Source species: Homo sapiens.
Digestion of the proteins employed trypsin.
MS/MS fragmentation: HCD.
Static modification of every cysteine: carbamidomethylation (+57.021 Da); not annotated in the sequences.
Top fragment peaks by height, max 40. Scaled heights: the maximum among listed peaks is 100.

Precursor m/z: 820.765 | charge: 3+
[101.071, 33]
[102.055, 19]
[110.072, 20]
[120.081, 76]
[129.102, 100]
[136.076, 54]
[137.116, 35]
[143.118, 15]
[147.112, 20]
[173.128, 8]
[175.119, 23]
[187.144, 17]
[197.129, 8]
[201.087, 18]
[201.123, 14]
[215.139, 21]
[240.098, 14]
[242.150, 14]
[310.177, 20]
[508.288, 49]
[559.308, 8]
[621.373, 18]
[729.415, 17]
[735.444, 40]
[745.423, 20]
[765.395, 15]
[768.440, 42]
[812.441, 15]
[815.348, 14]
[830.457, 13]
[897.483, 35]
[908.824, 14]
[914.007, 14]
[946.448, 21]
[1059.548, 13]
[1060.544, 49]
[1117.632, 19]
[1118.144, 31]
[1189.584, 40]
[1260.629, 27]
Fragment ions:
- 175.119: y1 +R
- 508.288: y4 +SFV
- 621.373: y5 +L
- 768.440: y6 +F
- 897.483: y7 +E
- 1060.544: y8 +Y
- 1189.584: y9 +E
- 1260.629: y10 +A
- 729.415: b7
- 830.457: b8 +T
- 143.118: a2
- 173.128: int. LS-28
- 187.144: int. TI-28
- 197.129: int. TI-18
- 201.087: int. AE
- 201.123: int. LS
- 215.139: int. TI
- 242.150: int. LQ
- 101.071: Q immonium
- 102.055: E immonium
- 120.081: F immonium
- 136.076: Y immonium
Putative peptide: AVKESTITLQQAEYEFLSFVR as its M+1 isotope - 0.90
Mods: none; Chemical formula: C112H175N27O35; Monoisotopic mass: 2458.2744 Da; Matched intensity: 58%; Bonds covered: 10 of 20; Source protein: Oligoribonuclease, mitochondrial (REXO2, Q9Y3B8); Protein positions: 109-129; Order taken from the database: A1-I7, L9-Q11, S18-V20